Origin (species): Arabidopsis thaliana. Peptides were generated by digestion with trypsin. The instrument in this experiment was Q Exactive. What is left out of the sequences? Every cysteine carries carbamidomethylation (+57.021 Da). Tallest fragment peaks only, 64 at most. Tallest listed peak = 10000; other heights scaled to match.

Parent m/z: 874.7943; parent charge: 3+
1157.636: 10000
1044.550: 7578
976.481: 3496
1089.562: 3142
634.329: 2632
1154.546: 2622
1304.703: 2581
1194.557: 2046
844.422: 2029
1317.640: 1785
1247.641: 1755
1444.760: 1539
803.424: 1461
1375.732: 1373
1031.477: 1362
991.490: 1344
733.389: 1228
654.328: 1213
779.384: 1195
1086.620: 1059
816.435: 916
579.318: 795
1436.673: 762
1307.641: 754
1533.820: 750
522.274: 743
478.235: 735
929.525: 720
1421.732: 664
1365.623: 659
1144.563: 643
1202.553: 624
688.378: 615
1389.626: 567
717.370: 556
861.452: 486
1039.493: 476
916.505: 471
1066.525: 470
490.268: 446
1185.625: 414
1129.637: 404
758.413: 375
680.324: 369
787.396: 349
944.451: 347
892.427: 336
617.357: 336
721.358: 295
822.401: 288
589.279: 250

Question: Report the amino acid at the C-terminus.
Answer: The residue is lysine (K).

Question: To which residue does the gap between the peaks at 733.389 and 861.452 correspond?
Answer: A residue mass of 128.059, that of glutamine (Q), matches the observed gap of 128.063.

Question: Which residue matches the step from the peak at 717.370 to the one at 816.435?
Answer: Gap of 99.065 observed, consistent with residue mass 99.068 for valine (V).

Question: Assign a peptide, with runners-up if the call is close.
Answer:
1. [-17.0265]-QLVAQGHVLDLFASALDQVGVAEMK	99%

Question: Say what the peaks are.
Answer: y4+ 478.24, y6+ 634.33, y7+ 733.39, y8+ 861.45, y9+ 976.48, y10+ 1089.56, y12+ 1247.64, b7+ 717.37, b8+ 816.44, b9+ 929.53, b10+ 1044.55, b11+ 1157.64, b11++ 579.32, b12+ 1304.70, b13+ 1375.73, b13++ 688.38, b15+ 1533.82, y8-NH3+ 844.42, b14-H2O+ 1444.76, b15-H2O++ 758.41, a11+ 1129.64

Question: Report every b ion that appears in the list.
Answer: b7, b8, b9, b10, b11, b12, b13 and b15.

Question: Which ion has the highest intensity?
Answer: Ion b11+ is the peak at m/z 1157.636: the first 11 residues (QLVAQGHVLDL), charge 1+.